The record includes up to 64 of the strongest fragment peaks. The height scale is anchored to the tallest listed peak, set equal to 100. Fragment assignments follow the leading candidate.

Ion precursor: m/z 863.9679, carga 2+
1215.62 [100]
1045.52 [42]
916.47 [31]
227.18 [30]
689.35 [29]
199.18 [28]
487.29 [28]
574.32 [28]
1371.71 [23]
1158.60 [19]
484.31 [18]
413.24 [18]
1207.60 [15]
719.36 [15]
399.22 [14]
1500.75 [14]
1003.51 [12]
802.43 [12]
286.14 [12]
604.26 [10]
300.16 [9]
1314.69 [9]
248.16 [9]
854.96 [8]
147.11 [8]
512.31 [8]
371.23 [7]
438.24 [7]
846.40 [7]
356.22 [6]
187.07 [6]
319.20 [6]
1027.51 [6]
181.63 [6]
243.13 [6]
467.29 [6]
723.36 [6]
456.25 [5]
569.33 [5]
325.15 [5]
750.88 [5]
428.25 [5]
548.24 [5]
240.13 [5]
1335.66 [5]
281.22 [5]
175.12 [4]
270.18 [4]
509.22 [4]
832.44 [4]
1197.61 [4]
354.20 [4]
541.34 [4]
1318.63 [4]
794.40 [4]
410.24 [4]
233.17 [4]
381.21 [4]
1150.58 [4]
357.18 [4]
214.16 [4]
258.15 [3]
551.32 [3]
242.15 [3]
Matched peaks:
y1	147.11
y2	248.16
y3	319.20
y5	487.29
y6	574.32
y7	689.35
y8	802.43
y9	916.47
y10	1045.52
y11	1158.60
y12	1215.62
y13	1314.69
y14	1371.71
y15	1500.75
y15^2	750.88
b2	227.18
b3	356.22
b4	413.24
b5	512.31
b6	569.33
y10-H2O	1027.51
y12-H2O	1197.61
b6-H2O	551.32
a2	199.18
a5	484.31
a6	541.34
precursor-H2O^2	854.96
internal EG	187.07
internal PAA	240.13
internal LE	243.13
internal VGL	270.18
internal EGV	286.14
internal LEG	300.16
internal LEN	357.18
internal LEGV	399.22
Assignment: LLEGVGLENIDSPAATK (near certain, 99%)
PTMs: none
Mass error: +3.7 ppm
Matched intensity: 77%
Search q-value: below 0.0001
Further peaks fit a co-eluting peptide: YTQQGFGNLPIC[+57.0215]MAK (2+, m/z 864.42): y4 509.22, y6 719.36, y7 832.44, y9 1003.51, y10 1150.58, y11 1207.60, y12 1335.66

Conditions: The sample originates from Cricetulus griseus. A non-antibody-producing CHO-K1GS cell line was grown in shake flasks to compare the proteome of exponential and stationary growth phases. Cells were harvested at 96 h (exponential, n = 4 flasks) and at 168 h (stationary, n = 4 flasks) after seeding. Proteins were cut into peptides with trypsin. Acquisition details: instrument Orbitrap Eclipse, fragmentation HCD.